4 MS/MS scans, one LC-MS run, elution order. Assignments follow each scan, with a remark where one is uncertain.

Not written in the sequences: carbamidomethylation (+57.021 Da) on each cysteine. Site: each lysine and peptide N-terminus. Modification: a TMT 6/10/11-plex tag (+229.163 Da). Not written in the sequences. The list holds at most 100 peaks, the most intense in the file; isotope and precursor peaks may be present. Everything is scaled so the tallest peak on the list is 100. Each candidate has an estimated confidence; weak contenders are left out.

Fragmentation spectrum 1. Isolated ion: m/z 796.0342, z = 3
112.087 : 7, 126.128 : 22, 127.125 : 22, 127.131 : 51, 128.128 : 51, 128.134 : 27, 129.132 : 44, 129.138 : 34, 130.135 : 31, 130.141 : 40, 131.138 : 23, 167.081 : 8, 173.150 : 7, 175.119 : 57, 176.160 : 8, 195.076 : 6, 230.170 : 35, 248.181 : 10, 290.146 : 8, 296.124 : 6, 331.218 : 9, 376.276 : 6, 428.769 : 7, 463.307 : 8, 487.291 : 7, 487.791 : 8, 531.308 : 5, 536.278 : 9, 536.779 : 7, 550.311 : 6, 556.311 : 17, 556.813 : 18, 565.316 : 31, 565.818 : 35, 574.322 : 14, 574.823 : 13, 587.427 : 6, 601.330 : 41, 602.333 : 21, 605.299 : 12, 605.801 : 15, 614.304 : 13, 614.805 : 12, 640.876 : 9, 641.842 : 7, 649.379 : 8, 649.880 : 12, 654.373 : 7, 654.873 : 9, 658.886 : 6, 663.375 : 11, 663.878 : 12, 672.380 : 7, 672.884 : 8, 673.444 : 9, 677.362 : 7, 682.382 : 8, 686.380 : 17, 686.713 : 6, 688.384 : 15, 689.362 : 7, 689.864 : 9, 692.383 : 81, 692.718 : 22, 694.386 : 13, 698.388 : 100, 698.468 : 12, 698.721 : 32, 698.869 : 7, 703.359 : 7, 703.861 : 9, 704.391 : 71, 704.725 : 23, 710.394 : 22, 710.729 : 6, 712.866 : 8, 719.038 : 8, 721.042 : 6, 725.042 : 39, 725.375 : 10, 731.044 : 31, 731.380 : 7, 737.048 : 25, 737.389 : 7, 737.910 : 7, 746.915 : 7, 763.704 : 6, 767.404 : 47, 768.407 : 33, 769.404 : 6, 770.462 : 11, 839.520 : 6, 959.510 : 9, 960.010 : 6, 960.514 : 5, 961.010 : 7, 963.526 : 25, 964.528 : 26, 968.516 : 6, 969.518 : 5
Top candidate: TS[+79.9663]SKESS[+79.9663]PVPS[+79.9663]PTLDR (0.50); alternatively TSS[+79.9663]KESS[+79.9663]PVPS[+79.9663]PTLDR (0.35); alternatively TS[+79.9663]SKES[+79.9663]SPVPS[+79.9663]PTLDR (0.10); alternatively TSS[+79.9663]KES[+79.9663]SPVPS[+79.9663]PTLDR (0.05)
Same sequence; the site is what is uncertain.
Assigned peaks for the leading candidate: 175.119 y1 | 290.146 y2 | 601.330 y5 | 331.218 b1 | 536.278 b5^2+ | 767.404 y7-H3PO4 | 963.526 y9-H3PO4 | 487.291 b5-H3PO4^2+ | 614.304 b7-H3PO4^2+ | 112.087 imm R-NH3 | 230.170 intact tag | 126.128 reporter ion | 127.125 reporter ion | 127.131 reporter ion | 128.128 reporter ion | 128.134 reporter ion | 129.132 reporter ion | 129.138 reporter ion | 130.135 reporter ion | 130.141 reporter ion | 131.138 reporter ion | 487.791 b5-H3PO4^2+ iso1 | 536.779 b5^2+ iso1 | 602.333 y5 iso1 | 614.805 b7-H3PO4^2+ iso1 | 768.407 y7-H3PO4 iso1 | 769.404 y7-H3PO4 iso2 | 964.528 y9-H3PO4 iso1

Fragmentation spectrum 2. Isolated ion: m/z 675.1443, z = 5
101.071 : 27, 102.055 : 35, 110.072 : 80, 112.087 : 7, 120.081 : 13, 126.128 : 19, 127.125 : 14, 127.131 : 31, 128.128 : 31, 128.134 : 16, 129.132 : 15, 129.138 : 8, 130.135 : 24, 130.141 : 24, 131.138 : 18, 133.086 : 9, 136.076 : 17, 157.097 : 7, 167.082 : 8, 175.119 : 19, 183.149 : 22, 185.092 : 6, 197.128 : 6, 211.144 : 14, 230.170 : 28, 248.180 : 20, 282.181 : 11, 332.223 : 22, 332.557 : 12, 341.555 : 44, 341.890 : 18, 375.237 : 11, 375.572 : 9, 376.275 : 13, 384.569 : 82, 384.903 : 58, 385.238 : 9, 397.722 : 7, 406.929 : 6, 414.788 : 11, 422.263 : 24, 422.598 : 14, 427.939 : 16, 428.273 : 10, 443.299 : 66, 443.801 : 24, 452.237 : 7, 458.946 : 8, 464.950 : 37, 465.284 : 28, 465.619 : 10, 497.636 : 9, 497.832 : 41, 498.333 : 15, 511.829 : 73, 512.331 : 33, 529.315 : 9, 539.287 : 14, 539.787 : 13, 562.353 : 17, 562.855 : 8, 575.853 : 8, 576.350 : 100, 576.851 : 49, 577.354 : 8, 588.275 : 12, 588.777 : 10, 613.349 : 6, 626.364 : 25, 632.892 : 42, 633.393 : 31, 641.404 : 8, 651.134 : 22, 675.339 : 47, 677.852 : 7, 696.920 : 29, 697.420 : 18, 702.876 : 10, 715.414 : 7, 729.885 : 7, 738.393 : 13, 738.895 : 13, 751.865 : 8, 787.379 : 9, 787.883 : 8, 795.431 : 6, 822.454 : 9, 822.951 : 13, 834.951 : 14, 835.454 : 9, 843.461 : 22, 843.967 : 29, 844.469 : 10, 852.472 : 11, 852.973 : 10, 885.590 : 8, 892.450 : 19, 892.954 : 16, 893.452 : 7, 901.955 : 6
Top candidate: unassigned

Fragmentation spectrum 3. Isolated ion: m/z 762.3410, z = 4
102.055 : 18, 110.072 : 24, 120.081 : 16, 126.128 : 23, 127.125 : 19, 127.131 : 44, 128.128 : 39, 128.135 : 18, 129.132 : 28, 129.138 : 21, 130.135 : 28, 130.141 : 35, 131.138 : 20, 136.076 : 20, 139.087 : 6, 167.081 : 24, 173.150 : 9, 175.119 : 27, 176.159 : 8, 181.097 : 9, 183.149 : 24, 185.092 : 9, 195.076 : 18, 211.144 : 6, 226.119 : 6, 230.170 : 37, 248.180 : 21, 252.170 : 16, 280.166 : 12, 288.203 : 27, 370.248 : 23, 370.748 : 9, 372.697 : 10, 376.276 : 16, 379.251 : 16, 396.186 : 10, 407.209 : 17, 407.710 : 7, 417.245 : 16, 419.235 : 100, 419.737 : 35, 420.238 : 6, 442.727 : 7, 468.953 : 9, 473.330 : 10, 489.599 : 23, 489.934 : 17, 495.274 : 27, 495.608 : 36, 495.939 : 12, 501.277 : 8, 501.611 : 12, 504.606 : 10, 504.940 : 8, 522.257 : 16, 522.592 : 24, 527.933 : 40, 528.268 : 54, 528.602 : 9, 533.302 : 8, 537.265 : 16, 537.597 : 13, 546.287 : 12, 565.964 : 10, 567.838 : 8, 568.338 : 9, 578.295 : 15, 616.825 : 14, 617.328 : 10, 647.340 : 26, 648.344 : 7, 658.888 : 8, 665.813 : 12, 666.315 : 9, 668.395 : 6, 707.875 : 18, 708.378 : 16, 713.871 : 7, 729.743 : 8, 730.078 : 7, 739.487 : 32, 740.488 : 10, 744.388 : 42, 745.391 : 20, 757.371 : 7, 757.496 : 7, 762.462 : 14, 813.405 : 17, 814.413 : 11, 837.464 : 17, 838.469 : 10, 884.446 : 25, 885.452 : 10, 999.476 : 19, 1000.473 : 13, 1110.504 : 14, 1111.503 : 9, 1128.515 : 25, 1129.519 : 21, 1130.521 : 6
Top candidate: S[+79.9663]KT[+79.9663]PPSNLS[+79.9663]PIEDAS[+79.9663]PTEELR (0.50); alternatively S[+79.9663]KTPPS[+79.9663]NLS[+79.9663]PIEDAS[+79.9663]PTEELR (0.20); alternatively SKT[+79.9663]PPS[+79.9663]NLS[+79.9663]PIEDAS[+79.9663]PTEELR (0.20)
Same sequence; the site is what is uncertain.
Assigned peaks for the leading candidate: 175.119 y1 | 288.203 y2 | 417.245 y3 | 546.287 y4 | 647.340 y5 | 744.388 y6 | 372.697 y6^2+ | 665.813 b7^2+ | 813.405 y7-H3PO4 | 407.209 y7-H3PO4^2+ | 884.446 y8-H3PO4 | 442.727 y8-H3PO4^2+ | 999.476 y9-H3PO4 | 1128.515 y10-H3PO4 | 837.464 b3-H3PO4 | 419.235 b3-H3PO4^2+ | 616.825 b7-H3PO4^2+ | 396.186 internal PPSN | 102.055 imm E | 230.170 intact tag | 126.128 reporter ion | 127.125 reporter ion | 127.131 reporter ion | 128.128 reporter ion | 128.135 reporter ion | 129.132 reporter ion | 129.138 reporter ion | 130.135 reporter ion | 130.141 reporter ion | 131.138 reporter ion | 407.710 y7-H3PO4^2+ iso1 | 419.737 b3-H3PO4^2+ iso1 | 420.238 b3-H3PO4^2+ iso2 | 617.328 b7-H3PO4^2+ iso1 | 648.344 y5 iso1 | 666.315 b7^2+ iso1 | 745.391 y6 iso1 | 814.413 y7-H3PO4 iso1 | 838.469 b3-H3PO4 iso1 | 885.452 y8-H3PO4 iso1 | 1000.473 y9-H3PO4 iso1 | 1129.519 y10-H3PO4 iso1 | 1130.521 y10-H3PO4 iso2

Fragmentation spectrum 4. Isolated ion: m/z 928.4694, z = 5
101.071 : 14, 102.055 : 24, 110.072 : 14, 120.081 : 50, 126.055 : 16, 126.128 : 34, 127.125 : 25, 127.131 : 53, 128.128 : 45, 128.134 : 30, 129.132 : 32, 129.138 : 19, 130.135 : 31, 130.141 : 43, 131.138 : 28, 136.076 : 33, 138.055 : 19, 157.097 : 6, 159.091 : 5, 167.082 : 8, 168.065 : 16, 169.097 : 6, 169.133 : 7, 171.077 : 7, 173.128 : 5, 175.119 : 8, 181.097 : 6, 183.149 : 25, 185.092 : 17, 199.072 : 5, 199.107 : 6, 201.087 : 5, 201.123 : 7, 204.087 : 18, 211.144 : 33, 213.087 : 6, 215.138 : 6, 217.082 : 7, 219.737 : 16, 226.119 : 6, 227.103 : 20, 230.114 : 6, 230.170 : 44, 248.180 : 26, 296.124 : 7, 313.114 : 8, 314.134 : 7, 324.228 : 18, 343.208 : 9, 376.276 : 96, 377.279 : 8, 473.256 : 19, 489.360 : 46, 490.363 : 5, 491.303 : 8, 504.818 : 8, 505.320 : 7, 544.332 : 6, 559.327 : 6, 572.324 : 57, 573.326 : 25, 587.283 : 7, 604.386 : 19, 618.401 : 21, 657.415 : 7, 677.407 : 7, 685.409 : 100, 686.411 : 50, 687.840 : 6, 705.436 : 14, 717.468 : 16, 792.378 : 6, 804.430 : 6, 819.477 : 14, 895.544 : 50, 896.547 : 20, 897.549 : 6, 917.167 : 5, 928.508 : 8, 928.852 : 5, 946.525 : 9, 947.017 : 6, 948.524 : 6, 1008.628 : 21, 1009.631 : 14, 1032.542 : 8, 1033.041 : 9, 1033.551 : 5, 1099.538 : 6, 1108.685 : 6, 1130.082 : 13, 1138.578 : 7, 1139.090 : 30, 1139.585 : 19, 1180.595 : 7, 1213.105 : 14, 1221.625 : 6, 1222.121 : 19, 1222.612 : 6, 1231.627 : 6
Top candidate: ENVIPLLVTS[+79.9663]NSDQFLTT[+79.9663]PDGDEKDITQENSELK at M+1 (0.15); alternatively ENVIPLLVT[+79.9663]SNSDQFLTT[+79.9663]PDGDEKDITQENSELK at M+1 (0.15); alternatively ENVIPLLVTSNS[+79.9663]DQFLTT[+79.9663]PDGDEKDITQENSELK at M+1 (0.10); alternatively ENVIPLLVTS[+79.9663]NS[+79.9663]DQFLTTPDGDEKDITQENSELK at M+1 (0.10)
Same sequence; the site is what is uncertain.
Assigned peaks for the leading candidate: 376.276 y1 | 489.360 y2 | 618.401 y3 | 705.436 y4 | 819.477 y5 | 948.524 y6 | 946.525 y12^2+ | 1032.542 y14^2+ | 1138.578 y16^2+ | 473.256 b2 | 572.324 b3 | 685.409 b4 | 895.544 b6 | 1008.628 b7 | 1130.082 y16-NH3^2+ | 544.332 a3 | 657.415 a4 | 173.128 internal VT-CO | 183.149 internal IP-CO | 185.092 internal PD-CO | 199.072 internal SE-H2O | 201.123 internal VT | 211.144 internal IP | 213.087 internal PD | 215.138 internal LT | 217.082 internal SE | 230.114 internal TQ | 324.228 internal IPL | 101.071 imm Q | 102.055 imm E | 120.081 imm F | 230.170 intact tag | 126.128 reporter ion | 127.125 reporter ion | 127.131 reporter ion | 128.128 reporter ion | 128.134 reporter ion | 129.132 reporter ion | 129.138 reporter ion | 130.135 reporter ion | 130.141 reporter ion | 131.138 reporter ion | 377.279 y1 iso1 | 490.363 y2 iso1 | 573.326 b3 iso1 | 686.411 b4 iso1 | 896.547 b6 iso1 | 897.549 b6 iso2 | 1009.631 b7 iso1 | 1033.041 y14^2+ iso1 | 1033.551 y14^2+ iso2

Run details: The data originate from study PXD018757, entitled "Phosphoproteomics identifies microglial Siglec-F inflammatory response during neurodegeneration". Species sampled: Mus musculus. Protein digestion was performed with trypsin. Fragmentation: HCD.